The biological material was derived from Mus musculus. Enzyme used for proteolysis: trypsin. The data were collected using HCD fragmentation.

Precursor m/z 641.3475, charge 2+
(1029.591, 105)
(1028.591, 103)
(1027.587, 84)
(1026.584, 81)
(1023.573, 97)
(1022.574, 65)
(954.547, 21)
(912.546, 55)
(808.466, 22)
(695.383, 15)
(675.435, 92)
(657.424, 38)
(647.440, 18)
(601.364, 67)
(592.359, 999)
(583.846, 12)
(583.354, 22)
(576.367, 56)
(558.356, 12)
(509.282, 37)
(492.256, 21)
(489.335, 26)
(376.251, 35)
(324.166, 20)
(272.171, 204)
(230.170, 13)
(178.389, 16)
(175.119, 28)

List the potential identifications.
* (tmtpro)-ALSVPAS(ph)PR (prob. 99%)

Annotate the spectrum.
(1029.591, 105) [n/a]
(1028.591, 103) [n/a]
(1027.587, 84) [n/a]
(1026.584, 81) [n/a]
(1023.573, 97) [n/a]
(1022.574, 65) [n/a]
(954.547, 21) [n/a]
(912.546, 55) [b7-H3PO4+]
(808.466, 22) [y8-H3PO4+]
(695.383, 15) [y7-H3PO4+]
(675.435, 92) [b4+]
(657.424, 38) [b4-H2O+]
(647.440, 18) [a4+]
(601.364, 67) [n/a]
(592.359, 999) [precursor-H3PO4++]
(583.846, 12) [n/a]
(583.354, 22) [n/a]
(576.367, 56) [b3+]
(558.356, 12) [b3-H2O+]
(509.282, 37) [y5-H3PO4+]
(492.256, 21) [n/a]
(489.335, 26) [b2+]
(376.251, 35) [b1+]
(324.166, 20) [n/a]
(272.171, 204) [y2+]
(230.170, 13) [n/a]
(178.389, 16) [n/a]
(175.119, 28) [y1+]

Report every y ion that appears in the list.
y1 and y2.

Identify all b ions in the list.
b1, b2, b3 and b4.